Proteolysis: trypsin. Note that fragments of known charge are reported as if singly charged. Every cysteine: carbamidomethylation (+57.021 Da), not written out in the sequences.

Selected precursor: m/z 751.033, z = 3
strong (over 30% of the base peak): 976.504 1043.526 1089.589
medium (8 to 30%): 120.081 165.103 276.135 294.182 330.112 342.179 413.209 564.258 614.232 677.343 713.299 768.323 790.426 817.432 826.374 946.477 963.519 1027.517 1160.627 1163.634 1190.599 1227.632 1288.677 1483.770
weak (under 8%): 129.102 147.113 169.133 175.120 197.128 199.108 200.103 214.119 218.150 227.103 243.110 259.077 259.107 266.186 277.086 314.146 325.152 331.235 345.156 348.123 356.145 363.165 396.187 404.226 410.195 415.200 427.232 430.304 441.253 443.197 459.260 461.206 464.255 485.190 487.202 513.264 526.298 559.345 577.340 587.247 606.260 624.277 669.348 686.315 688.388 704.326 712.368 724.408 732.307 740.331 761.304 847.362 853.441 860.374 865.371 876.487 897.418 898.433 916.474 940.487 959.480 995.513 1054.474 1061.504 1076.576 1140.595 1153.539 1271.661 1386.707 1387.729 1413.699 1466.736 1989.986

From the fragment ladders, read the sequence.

The precursor has m/z 751.033 and charge 3+, which gives a neutral mass of 2250.077 Da.

y series, C-terminal residue first, counted from water plus a proton (19.018):
y1 147.113: +128.095 = K
y2 218.150: +71.037 = A
y3 331.235: +113.085 = L/I
y4 430.304: +99.069 = V
y5 559.345: +129.041 = E
y6 688.388: +129.043 = E
y7 817.432: +129.044 = E
y8 946.477: +129.045 = E
y9 1043.526: +97.049 = P
y10 1190.599: +147.073 = F
y12 1386.707: +196.108 = a gap, perhaps P + V
y13 1483.770: +97.063 = P
MH+ - last y ion: 767.31 = a gap (residues unknown)

b series, reading in from the N-terminus, initial value a proton (1.007):
b2 277.086: +276.079 = a gap, perhaps E + M(+15.99)
b3 348.123: +71.037 = A
b4 461.206: +113.083 = L/I
b5 624.277: +163.071 = Y
b7 768.323: +144.046 = a gap, perhaps G + S
b8 865.371: +97.048 = P
b10 1061.504: +196.133 = a gap, perhaps P + V

Together the steps give (276.079 Da)ALY(144.046 Da)P(196.133 Da)FPEEEEVLAK, with each open stretch written as its mass. L is written for L/I.

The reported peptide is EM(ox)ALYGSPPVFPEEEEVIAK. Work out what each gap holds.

Gap 276.079 -> EM(ox) (276.078)
Gap 144.046 -> GS (144.053)
Gap 196.133 -> PV (196.121)
Total: 2250.077 Da calculated, 2250.077 Da from the precursor.

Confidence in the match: high
Explained peaks:
* 120.08 = immonium F
* 129.10 = y1-H2O
* 147.11 = y1
* 218.15 = y2
* 259.08 = b2-H2O
* 277.09 = b2
* 294.18 = int. PPV
* 330.11 = b3-H2O
* 331.24 = y3
* 348.12 = b3
* 356.15 = int. PEE
* 430.30 = y4
* 441.25 = int. PPVF
* 443.20 = b4-H2O
* 461.21 = b4
* 485.19 = int. PEEE
* 487.20 = int. EEEV
* 513.26 = y9-H2O²⁺
* 559.35 = y5
* 606.26 = b5-H2O
* 614.23 = int. PEEEE
* 624.28 = b5
* 688.39 = y6
* 704.33 = b7-CH4SO
* 713.30 = int. PEEEEV
* 740.33 = a7
* 768.32 = b7
* 817.43 = y7
* 847.36 = b8-H2O
* 865.37 = b8
* 898.43 = b9-CH4SO
* 946.48 = y8
* 1043.53 = y9
* 1061.50 = b10
* 1190.60 = y10
* 1271.66 = y11-H2O
* 1386.71 = y12
* 1466.74 = y13-NH3
* 1483.77 = y13